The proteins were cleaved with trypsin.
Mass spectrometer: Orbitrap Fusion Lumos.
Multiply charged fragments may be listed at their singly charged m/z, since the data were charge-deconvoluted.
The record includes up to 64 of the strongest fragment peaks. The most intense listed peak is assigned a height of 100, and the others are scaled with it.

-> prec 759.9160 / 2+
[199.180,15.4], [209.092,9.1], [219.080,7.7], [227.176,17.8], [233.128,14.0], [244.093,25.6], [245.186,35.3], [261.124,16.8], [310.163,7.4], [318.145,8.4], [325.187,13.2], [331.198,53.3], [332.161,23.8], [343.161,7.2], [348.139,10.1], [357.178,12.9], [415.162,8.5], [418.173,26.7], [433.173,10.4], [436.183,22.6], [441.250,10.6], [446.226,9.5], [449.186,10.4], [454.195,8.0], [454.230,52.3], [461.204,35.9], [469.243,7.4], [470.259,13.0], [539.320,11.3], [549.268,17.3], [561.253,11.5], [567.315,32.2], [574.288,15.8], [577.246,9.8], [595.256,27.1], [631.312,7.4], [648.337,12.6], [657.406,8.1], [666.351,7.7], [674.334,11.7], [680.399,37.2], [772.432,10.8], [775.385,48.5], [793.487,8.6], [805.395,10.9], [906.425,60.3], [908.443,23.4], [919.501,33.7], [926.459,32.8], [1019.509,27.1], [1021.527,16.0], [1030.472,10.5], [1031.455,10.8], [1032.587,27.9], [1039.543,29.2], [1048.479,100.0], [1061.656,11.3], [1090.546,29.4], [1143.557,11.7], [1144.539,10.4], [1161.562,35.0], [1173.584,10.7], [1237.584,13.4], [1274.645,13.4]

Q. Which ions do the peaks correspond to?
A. 245.186 y2 +IL, 219.080 b2 +MS, 595.256 b5 +FTQ, 805.395 b7 +PI, 1048.479 b9 +NE, 1161.562 b10 +I, 1274.645 b11 +L, 227.176 y2-H2O, 348.139 b3-H2O, 449.186 b4-H2O, 577.246 b5-H2O, 1030.472 b9-H2O, 1031.455 b9-NH3, 1143.557 b10-H2O, 1144.539 b10-NH3, 325.187 int PIN, 357.178 int INE, 454.230 int PINE, 470.259 int INEI, 567.315 int PINEI, 680.399 int PINEIL

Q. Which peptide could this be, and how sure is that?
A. MSFTQPINEILIL
Estimated confidence: high, 99%

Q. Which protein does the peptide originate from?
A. Nucleoporin NUP82 (NUP82, P40368), residues 479 to 491.

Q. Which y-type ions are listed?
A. y2.

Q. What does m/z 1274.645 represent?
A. You are looking at b11 at m/z 1274.645, which corresponds to the first 11 residues (MSFTQPINEIL), charge 1+.